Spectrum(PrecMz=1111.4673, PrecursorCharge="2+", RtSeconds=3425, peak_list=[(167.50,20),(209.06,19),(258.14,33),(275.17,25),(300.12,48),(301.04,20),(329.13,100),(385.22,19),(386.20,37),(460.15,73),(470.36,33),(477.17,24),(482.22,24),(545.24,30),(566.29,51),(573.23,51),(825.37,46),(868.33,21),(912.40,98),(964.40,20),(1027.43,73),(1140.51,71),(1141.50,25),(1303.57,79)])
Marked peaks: y2 +QK = 275.17; y4 +YQ = 566.29; y7 +GSD = 825.37; y8 +S = 912.40; y9 +D = 1027.43; y10 +L = 1140.51; y11 +Y = 1303.57; y2-NH3 = 258.14; y3-H2O = 385.22; y3-NH3 = 386.20; b3-H2O = 329.13; int PSD = 300.12; int C[Carbamidomethyl]PSD = 460.15; int PSDC[Carbamidomethyl]L = 573.23
Possible peptides:
* VSC[Carbamidomethyl]PSDC[Carbamidomethyl]LYLDSGSDYQQK (confidence 0.90)
Elemental formula: C92H140N24O36S2
Precursor mass error: -4.6 ppm
Share of listed intensity explained: 77%
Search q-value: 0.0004
Protein: Uncharacterized protein (NITMOv2_0666, A0A0K2G911)
Protein's organism: Nitrospira moscoviensis
Order taken from the database: V1-L8, G13-D15, Y16-Q17, Q18-K19

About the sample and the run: The sample was prepared from Nitrospira moscoviensis. The sample: run type: fraction series; strain: M-1; genome: NZ_CP011801.1; material: cells; medium: NOB mineral salts medium with nitrite; setting: membrane bioreactor, steady state; extract: soluble protein fraction, high pH reversed-phase fractionated; fraction: high pH fraction 3. The protease here was trypsin. Instrument used: Q Exactive.